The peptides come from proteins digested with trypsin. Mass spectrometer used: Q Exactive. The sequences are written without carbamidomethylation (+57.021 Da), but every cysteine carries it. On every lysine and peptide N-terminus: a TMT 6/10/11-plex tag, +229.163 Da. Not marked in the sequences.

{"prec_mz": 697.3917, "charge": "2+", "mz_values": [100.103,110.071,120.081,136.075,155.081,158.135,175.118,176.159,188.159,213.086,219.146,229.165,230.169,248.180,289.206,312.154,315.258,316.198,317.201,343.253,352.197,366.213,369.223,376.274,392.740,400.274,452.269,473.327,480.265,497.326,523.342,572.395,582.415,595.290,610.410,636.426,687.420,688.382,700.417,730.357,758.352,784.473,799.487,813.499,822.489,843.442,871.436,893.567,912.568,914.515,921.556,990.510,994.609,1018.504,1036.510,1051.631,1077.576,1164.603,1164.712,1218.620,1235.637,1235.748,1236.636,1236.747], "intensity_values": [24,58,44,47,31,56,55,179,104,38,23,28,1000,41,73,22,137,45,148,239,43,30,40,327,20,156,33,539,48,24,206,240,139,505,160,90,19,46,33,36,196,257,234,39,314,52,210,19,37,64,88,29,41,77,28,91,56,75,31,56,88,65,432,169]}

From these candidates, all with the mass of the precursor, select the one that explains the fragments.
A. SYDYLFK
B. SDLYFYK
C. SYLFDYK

Candidate A. Ion matches (b and y): 12 for A, 4 for B and 6 for C.

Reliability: 0.99
Fragment annotation: 120.081: immonium F, 136.075: immonium Y, 230.169: cleaved tag, 289.206: a1, 317.201: b1, 376.274: y1, 452.269: a2, 480.265: b2, 523.342: y2, 595.290: b3, 636.426: y3, 688.382: p-H2O^2, 730.357: a4, 758.352: b4, 799.487: y4, 843.442: a5, 871.436: b5, 914.515: y5, 990.510: a6, 1018.504: b6, 1077.576: y6